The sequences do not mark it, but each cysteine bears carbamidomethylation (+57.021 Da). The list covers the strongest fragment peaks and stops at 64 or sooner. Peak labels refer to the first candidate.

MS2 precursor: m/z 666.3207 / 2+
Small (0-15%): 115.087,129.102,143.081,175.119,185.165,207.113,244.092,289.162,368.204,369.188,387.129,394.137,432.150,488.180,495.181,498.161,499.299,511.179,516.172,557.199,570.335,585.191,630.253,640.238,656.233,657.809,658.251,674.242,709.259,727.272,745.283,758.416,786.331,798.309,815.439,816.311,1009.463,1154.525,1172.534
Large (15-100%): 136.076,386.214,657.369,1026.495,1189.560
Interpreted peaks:
175.119 → y1 +R
289.162 → y2 +N
386.214 → y3 +P
499.299 → y4 +I
570.335 → y5 +A
657.369 → y6 +S
758.416 → y7 +T
815.439 → y8 +G
1026.495 → y10 +D(-h2o)N
1189.560 → y11 +Y
143.081 → b2 +AA
368.204 → y3-H2O
369.188 → y3-NH3
1009.463 → y10-NH3
1172.534 → y11-NH3
557.199 → b6-NH3
658.251 → b7-NH3
745.283 → b8-NH3
816.311 → b9-NH3
115.087 → a2
657.809 → p-NH3^2
432.150 → int. YD(-h2o)NG
136.076 → immonium Y
Candidates, best first:
1. AAYD(-h2o)NGTSAIPNR | 0.90
PTMs: dehydration on D4 | Share of listed intensity explained: 85% | Backbone bonds with an ion: 10 of 12 | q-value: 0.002 | Residues whose order the peaks leave open: D4-N5

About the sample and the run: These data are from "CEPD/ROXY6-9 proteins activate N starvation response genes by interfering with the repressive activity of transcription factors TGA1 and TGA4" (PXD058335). Taxon: Arabidopsis thaliana. The sample: strain: Col-0; material: root; treatment: biotin 150 µM, 1 h; extract: streptavidin pull-down of biotinylated proteins. Digestion enzyme: trypsin. Data acquired on Q Exactive HF. Peaks come from MaxQuant's processed lists, in which most multiply charged fragments are given as 1+.